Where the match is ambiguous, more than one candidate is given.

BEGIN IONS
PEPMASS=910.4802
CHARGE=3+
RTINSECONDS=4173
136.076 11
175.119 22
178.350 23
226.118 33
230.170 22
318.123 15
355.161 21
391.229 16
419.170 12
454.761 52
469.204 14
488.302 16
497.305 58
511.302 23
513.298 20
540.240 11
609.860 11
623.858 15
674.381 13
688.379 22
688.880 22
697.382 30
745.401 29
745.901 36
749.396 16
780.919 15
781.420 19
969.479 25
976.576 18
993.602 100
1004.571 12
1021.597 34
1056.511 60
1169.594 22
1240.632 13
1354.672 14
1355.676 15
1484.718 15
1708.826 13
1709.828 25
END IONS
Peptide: [TMT6plex]-SGRPSPPIPQENAISGYSLLTC[Carbamidomethyl]R [90%]
PTMs: a TMT 6/10/11-plex tag on the N-terminus and carbamidomethylation on C22
Elemental formula: C115[13C]4H194N33[15N]O37S
Matched intensity: 83%
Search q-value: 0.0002
Protein: Plasma kallikrein (Klkb1, P26262)
Order not fixed by the main ion series: S1-P7, P9-Q10, G16-Y17, S18-C22
Peak identities:
y1	175.119
y6	749.396
y8	969.479
y9	1056.511
y10	1169.594
y11	1240.632
y12	1354.672
y15	1708.826
b7^2+	454.761
b8	1021.597
b8^2+	511.302
b10^2+	623.858
b11^2+	688.379
b12^2+	745.401
b13^2+	780.919
y2-NH3	318.123
y3-NH3	419.170
b3-NH3	513.298
b5-NH3	697.382
b8-NH3	1004.571
a8	993.602
PQ internal	226.118
PQE internal	355.161
PQEN internal	469.204
PQENA internal	540.240
Imm-Y	136.076
intact tag	230.170
b11^2+ M+1	688.880
b12^2+ M+1	745.901
b13^2+ M+1	781.420
y12 M+1	1355.676
y15 M+1	1709.828

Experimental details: Organisms in this study: Homo sapiens and Mus musculus. The sample: material: patient-derived xenograft tumor; clinical group: ER-positive breast cancer; fraction: 05. The proteins had been digested by trypsin. Instrument used: LTQ Orbitrap. Fragmentation used: HCD.